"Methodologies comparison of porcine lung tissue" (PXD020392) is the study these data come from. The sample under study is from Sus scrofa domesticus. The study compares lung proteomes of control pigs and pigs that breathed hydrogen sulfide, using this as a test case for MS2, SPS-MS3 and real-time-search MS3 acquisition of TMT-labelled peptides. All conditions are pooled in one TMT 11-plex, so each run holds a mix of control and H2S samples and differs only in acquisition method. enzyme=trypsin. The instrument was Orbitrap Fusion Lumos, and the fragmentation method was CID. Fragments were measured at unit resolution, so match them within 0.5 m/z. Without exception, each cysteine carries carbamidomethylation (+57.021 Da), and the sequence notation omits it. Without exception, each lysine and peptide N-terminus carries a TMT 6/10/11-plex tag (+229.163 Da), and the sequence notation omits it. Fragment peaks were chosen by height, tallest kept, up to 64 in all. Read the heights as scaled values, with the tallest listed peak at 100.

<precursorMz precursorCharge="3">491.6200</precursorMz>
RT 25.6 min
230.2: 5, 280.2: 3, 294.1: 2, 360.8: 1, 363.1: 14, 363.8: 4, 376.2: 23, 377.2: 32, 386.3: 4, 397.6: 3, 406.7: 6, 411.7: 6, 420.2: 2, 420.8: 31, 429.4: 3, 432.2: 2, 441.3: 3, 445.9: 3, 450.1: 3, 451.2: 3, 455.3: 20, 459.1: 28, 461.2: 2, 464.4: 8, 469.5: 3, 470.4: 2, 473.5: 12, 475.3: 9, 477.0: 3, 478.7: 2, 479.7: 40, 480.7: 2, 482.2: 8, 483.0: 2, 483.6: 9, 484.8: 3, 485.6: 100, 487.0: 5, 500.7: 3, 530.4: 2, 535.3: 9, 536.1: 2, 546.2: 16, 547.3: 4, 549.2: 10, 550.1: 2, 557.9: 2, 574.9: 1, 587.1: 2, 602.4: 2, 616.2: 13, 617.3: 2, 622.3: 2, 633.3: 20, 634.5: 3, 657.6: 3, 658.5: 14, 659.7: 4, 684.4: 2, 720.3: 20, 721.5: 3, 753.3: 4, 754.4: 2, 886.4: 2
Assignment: EISGHSSGIK (high)
Modifications: only the fixed ones; Elemental formula: C58[13C]8H111N15[15N]2O20; Theoretical neutral mass: 1471.8400 Da; Explained intensity: 56%; Observed mass: 1471.838 Da; Order not shown by the fragments: E1-G4, G8-I9
Fragment ions:
376.2 → y1 +K
546.2 → y3 +GI
633.3 → y4 +S
720.3 → y5 +S
429.4 → y6^2+ +H
616.2 → b4
753.3 → b5 +H
377.2 → b5^2+
420.8 → b6^2+ +S
549.2 → b9^2+ +SGI
455.3 → b7-H2O^2+
483.6 → b8-H2O^2+
485.6 → precursor-H2O^3+
547.3 → y3 isotope
617.3 → b4 isotope
634.5 → y4 isotope
721.5 → y5 isotope
754.4 → b5 isotope